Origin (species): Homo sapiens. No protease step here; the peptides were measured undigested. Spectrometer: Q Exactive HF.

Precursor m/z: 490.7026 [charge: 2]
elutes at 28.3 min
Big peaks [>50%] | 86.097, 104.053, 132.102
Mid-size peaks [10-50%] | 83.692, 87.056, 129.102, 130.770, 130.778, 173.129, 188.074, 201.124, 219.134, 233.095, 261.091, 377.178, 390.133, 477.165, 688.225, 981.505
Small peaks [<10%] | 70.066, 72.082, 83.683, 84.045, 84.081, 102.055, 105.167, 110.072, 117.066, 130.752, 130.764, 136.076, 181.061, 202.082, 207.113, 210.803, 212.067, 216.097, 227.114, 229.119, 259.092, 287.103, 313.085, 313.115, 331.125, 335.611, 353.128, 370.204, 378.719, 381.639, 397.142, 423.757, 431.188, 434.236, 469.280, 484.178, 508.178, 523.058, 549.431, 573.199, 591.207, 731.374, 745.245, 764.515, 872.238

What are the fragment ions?
132.10  y1
219.13  y2
261.09  b2
390.13  b3
477.17  b4
591.21  b5
201.12  y2-H2O
573.20  b5-H2O
688.23  b6-NH3
745.25  b7-NH3
233.10  a2
202.08  internal SN
259.09  internal EE
313.12  internal ESN-H2O
331.13  internal ESN
84.05  Imm-E-H2O
86.10  Imm-L/I
87.06  Imm-N
102.06  Imm-E
104.05  Imm-M

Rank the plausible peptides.
MEESNNGSL (99%)